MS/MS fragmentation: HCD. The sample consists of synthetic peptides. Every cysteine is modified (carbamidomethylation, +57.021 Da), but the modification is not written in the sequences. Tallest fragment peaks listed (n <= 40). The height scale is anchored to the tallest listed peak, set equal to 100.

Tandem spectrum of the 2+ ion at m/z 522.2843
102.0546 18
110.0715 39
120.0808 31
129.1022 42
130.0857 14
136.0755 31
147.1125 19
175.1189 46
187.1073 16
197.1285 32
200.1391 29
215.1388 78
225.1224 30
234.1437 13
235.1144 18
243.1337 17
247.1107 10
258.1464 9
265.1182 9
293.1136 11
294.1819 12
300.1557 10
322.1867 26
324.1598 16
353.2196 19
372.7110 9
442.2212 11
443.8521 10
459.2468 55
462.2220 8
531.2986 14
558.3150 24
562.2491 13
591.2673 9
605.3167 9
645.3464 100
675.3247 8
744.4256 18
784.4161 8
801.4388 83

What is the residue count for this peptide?
The peptide has 9 residues.

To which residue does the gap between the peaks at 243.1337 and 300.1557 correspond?
It works out to 57.0220, which fits glycine (G) (residue mass 57.0215).

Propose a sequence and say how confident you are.
ELGVSVHFR
Posterior probability: 0.99
Alternative assignments: -

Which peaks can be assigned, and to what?
- y5+, 645.3464
- y7+, 801.4388
- a2+, 215.1388
- y3+, 459.2468
- y1+, 175.1189
- immonium H, 110.0715
- immonium F, 120.0808
- b2-H2O+, 225.1224
- y2+, 322.1867
- y4+, 558.3150
- a1+, 102.0546
- b2+, 243.1337
- internal-VS, 187.1073
- y3-NH3+, 442.2212
- b3+, 300.1557
- y6++, 372.7110
- y7-NH3+, 784.4161